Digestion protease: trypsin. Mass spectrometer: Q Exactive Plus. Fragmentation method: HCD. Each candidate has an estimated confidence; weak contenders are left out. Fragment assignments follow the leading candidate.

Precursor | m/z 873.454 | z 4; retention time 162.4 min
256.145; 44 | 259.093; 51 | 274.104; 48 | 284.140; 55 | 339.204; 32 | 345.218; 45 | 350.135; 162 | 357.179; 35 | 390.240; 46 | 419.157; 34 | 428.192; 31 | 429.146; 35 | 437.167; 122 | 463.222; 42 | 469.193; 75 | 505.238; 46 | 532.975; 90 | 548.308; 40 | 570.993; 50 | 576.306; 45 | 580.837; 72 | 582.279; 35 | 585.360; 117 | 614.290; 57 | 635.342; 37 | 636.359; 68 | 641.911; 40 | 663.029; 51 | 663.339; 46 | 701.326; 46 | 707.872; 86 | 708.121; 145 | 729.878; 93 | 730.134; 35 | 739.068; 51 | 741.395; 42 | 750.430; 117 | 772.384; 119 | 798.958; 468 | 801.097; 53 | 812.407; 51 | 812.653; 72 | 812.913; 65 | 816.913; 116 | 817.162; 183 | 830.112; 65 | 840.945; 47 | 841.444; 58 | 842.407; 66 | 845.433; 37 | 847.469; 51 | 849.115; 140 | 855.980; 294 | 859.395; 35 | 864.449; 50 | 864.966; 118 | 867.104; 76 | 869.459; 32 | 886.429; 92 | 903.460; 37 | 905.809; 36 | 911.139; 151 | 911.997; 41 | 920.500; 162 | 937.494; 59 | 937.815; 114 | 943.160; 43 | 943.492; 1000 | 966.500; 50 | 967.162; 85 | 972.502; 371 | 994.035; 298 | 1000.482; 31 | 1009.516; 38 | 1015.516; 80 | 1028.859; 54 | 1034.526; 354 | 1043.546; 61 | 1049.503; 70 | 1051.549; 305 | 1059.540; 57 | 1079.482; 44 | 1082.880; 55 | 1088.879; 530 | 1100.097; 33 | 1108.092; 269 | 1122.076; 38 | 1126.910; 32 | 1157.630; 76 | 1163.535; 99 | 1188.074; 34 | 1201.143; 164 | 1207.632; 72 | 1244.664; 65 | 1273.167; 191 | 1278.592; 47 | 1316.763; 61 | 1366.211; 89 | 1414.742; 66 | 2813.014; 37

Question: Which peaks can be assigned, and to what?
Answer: 580.837: y11++; 750.430: y14++; 798.958: y15++; 532.975: y15+++; 855.980: y16++; 570.993: y16+++; 920.500: y17++; 994.035: y18++; 663.029: y18+++; 1051.549: y19++; 1108.092: y20++; 739.068: y20+++; 1157.630: y21++; 1201.143: y22++; 801.097: y22+++; 1244.664: y23++; 830.112: y23+++; 1273.167: y24++; 849.115: y24+++; 1366.211: y25++; 911.139: y25+++; 1414.742: y26++; 943.492: y26+++; 972.502: y27+++; 1015.516: y28+++; 1034.526: y29+++; 1088.879: y30+++; 816.913: y30++++; 390.240: b3; 576.306: b5; 663.339: b6; 847.469: y16-NH3++; 911.997: y17-NH3++; 548.308: a5; 635.342: a6; 256.145: int. PW-CO; 274.104: int. GES; 284.140: int. PW; 350.135: int. YGE; 428.192: int. SPWG; 437.167: int. YGES; 463.222: int. LYGE; 614.290: int. PWGSSV; 817.162: y30++++ 13C

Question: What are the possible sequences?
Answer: LLYGESPWGSSVIDFENPPNKPRPSGHVIAAR
Match probability: 0.99